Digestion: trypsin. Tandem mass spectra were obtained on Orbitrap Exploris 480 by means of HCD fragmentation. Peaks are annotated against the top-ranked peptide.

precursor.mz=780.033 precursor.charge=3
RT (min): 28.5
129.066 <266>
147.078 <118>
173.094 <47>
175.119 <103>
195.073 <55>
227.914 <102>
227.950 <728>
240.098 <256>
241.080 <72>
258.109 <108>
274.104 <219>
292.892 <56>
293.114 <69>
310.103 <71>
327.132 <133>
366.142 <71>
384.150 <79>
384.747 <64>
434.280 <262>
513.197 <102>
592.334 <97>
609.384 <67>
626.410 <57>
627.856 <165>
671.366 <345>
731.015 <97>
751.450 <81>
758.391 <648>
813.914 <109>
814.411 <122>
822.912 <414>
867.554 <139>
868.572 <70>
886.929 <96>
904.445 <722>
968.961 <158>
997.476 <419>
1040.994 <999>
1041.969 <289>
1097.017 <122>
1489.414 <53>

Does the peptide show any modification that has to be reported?
Yes. To be listed: propionamide on C8.

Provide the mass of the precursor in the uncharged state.
Result 2337.077 Da; calc: (m/z − 1.00728) × 3.

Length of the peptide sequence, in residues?
21 amino acid residues.

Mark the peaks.
- 175.12: y1
- 626.41: y5
- 384.75: y7^2
- 867.55: y8
- 434.28: y8^2
- 592.33: y11^2
- 627.86: y12^2
- 671.37: y13^2
- 758.39: y14^2
- 822.91: y15^2
- 904.45: y16^2
- 968.96: y17^2
- 997.48: y18^2
- 1040.99: y19^2
- 258.11: b2
- 609.38: y5-NH3
- 813.91: y15-H2O^2
- 240.10: b2-H2O
- 241.08: b2-NH3
- 327.13: b3-H2O
- 384.15: b4-H2O
- 513.20: b5-H2O
- 274.10: int SGE
- 293.11: int EY
- 814.41: y15-H2O^2 M+1

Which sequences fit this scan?
- EQSGEYEC[+71.0371]SASNDVAAPVVRR: probable

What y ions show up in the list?
y1, y5, y7, y8, y11, y12, y13, y14, y15, y16, y17, y18 and y19.

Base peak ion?
The peak at m/z 1040.994 is y19^2: the last 19 residues (SGEYECSASNDVAAPVVRR), charge 2+.